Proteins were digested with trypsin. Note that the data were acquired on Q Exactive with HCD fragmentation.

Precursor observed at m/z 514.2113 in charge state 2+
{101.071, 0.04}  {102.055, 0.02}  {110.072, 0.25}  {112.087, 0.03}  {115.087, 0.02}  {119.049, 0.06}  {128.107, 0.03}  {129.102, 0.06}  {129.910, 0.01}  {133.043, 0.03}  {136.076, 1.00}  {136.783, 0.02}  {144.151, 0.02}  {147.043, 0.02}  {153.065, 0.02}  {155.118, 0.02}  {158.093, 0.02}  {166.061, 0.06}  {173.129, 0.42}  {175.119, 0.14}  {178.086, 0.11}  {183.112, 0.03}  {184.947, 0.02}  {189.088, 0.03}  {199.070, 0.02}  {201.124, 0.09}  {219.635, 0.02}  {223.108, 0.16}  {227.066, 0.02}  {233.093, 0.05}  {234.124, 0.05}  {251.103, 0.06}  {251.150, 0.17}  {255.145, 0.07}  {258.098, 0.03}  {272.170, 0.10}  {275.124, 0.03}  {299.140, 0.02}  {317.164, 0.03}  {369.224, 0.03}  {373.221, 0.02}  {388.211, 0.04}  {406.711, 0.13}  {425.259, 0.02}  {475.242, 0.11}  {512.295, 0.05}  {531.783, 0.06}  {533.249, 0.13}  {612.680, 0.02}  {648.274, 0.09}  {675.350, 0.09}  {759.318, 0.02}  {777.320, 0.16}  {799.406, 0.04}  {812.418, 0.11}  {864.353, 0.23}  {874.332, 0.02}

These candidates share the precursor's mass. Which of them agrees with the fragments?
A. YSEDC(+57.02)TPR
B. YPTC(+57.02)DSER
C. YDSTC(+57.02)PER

A
Count the b and y ions that match: 8 for A, 2 for B and 2 for C.

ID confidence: very high, 99%
Annotated peaks:
136.076,imm Y
864.353,y7
777.320,y6
223.108,a2
175.119,y1
533.249,y4
272.170,y2
648.274,y5
255.145,y2-NH3
251.103,b2
233.093,b2-H2O
133.043,imm C(cam)
112.087,imm R-NH3
759.318,y6-H2O
373.221,y3
158.093,y1-NH3
102.055,imm E